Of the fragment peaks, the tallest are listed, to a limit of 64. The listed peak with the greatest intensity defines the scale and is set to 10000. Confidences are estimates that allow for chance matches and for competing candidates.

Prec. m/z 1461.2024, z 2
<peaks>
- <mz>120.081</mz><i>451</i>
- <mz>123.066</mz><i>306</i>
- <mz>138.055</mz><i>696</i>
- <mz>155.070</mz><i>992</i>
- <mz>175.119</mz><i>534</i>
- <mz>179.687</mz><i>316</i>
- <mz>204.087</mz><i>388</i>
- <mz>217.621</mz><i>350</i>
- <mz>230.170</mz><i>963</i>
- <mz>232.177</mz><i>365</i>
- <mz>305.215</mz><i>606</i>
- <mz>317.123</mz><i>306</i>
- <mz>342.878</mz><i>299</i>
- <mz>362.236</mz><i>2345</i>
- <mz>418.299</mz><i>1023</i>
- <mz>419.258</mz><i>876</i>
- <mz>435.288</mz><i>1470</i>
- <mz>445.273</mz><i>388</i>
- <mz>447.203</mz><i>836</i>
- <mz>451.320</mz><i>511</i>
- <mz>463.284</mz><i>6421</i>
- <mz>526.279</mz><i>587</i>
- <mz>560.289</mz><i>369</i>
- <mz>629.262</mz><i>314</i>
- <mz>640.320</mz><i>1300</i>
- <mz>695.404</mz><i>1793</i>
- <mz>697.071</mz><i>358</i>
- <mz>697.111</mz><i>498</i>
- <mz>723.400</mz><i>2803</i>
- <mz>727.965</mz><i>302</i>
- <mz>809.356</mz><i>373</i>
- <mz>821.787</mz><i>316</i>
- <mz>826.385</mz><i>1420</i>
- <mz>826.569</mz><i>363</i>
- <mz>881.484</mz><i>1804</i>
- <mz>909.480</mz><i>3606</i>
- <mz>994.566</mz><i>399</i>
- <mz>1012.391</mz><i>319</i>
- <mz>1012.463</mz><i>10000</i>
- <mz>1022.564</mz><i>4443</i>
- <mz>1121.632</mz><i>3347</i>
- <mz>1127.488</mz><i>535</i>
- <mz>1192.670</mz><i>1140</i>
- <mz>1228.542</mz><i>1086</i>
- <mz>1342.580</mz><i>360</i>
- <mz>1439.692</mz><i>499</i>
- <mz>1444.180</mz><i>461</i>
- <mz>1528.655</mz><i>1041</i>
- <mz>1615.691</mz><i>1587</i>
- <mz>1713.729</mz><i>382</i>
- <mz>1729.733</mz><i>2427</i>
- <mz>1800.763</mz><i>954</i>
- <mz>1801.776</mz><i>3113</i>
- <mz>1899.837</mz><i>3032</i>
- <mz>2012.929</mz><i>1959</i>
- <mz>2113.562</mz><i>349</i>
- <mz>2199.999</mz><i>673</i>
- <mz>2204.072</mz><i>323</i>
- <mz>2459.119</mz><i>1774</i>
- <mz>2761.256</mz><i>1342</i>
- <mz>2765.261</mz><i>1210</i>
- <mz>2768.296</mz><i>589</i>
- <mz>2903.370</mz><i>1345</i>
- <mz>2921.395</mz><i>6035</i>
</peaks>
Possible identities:
* (tmtpro)-GTPYWLVANSWNTDWGENGFFR: very strong, 99%
PTMs: a TMTpro tag on the N-terminus
Theoretical neutral mass: 2920.3894 Da
Explained intensity: 77%
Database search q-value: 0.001
Source protein: Cathepsin B (CTSB, A0A9F2QV18)
Observed mass: 2920.390 Da
Annotation:
<peaks>
- <mz>120.081</mz><i>451</i> <Imm-F>
- <mz>123.066</mz><i>306</i> <unknown>
- <mz>138.055</mz><i>696</i> <unknown>
- <mz>155.070</mz><i>992</i> <unknown>
- <mz>175.119</mz><i>534</i> <y1>
- <mz>179.687</mz><i>316</i> <unknown>
- <mz>204.087</mz><i>388</i> <unknown>
- <mz>217.621</mz><i>350</i> <unknown>
- <mz>230.170</mz><i>963</i> <unknown>
- <mz>232.177</mz><i>365</i> <unknown>
- <mz>305.215</mz><i>606</i> <intact tag>
- <mz>317.123</mz><i>306</i> <unknown>
- <mz>342.878</mz><i>299</i> <unknown>
- <mz>362.236</mz><i>2345</i> <b1>
- <mz>418.299</mz><i>1023</i> <unknown>
- <mz>419.258</mz><i>876</i> <unknown>
- <mz>435.288</mz><i>1470</i> <a2>
- <mz>445.273</mz><i>388</i> <b2-H2O>
- <mz>447.203</mz><i>836</i> <int PYW>
- <mz>451.320</mz><i>511</i> <unknown>
- <mz>463.284</mz><i>6421</i> <b2>
- <mz>526.279</mz><i>587</i> <y4>
- <mz>560.289</mz><i>369</i> <int PYWL>
- <mz>629.262</mz><i>314</i> <unknown>
- <mz>640.320</mz><i>1300</i> <y5>
- <mz>695.404</mz><i>1793</i> <a4>
- <mz>697.071</mz><i>358</i> <unknown>
- <mz>697.111</mz><i>498</i> <unknown>
- <mz>723.400</mz><i>2803</i> <b4>
- <mz>727.965</mz><i>302</i> <unknown>
- <mz>809.356</mz><i>373</i> <y7-NH3>
- <mz>821.787</mz><i>316</i> <unknown>
- <mz>826.385</mz><i>1420</i> <y7>
- <mz>826.569</mz><i>363</i> <unknown>
- <mz>881.484</mz><i>1804</i> <a5>
- <mz>909.480</mz><i>3606</i> <b5>
- <mz>994.566</mz><i>399</i> <a6>
- <mz>1012.391</mz><i>319</i> <unknown>
- <mz>1012.463</mz><i>10000</i> <y8>
- <mz>1022.564</mz><i>4443</i> <b6>
- <mz>1121.632</mz><i>3347</i> <b7>
- <mz>1127.488</mz><i>535</i> <y9>
- <mz>1192.670</mz><i>1140</i> <b8>
- <mz>1228.542</mz><i>1086</i> <y10>
- <mz>1342.580</mz><i>360</i> <y11>
- <mz>1439.692</mz><i>499</i> <unknown>
- <mz>1444.180</mz><i>461</i> <unknown>
- <mz>1528.655</mz><i>1041</i> <y12>
- <mz>1615.691</mz><i>1587</i> <y13>
- <mz>1713.729</mz><i>382</i> <unknown>
- <mz>1729.733</mz><i>2427</i> <y14>
- <mz>1800.763</mz><i>954</i> <y15>
- <mz>1801.776</mz><i>3113</i> <unknown>
- <mz>1899.837</mz><i>3032</i> <y16>
- <mz>2012.929</mz><i>1959</i> <y17>
- <mz>2113.562</mz><i>349</i> <unknown>
- <mz>2199.999</mz><i>673</i> <unknown>
- <mz>2204.072</mz><i>323</i> <unknown>
- <mz>2459.119</mz><i>1774</i> <y20>
- <mz>2761.256</mz><i>1342</i> <unknown>
- <mz>2765.261</mz><i>1210</i> <unknown>
- <mz>2768.296</mz><i>589</i> <unknown>
- <mz>2903.370</mz><i>1345</i> <unknown>
- <mz>2921.395</mz><i>6035</i> <precursor>
</peaks>

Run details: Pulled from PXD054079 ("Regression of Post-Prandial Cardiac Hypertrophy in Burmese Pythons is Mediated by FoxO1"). Source species: Python bivittatus. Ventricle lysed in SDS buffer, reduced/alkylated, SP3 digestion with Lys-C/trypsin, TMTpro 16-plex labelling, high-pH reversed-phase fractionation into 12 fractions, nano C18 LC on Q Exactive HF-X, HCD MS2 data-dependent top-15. Sample conditions: material: heart ventricle tissue; mixed: pooled feeding timepoints (TMT multiplex). The proteins were cleaved with trypsin. Instrument: Q Exactive HF-X. Multiply charged fragments may be listed at their singly charged m/z, since the data were charge-deconvoluted.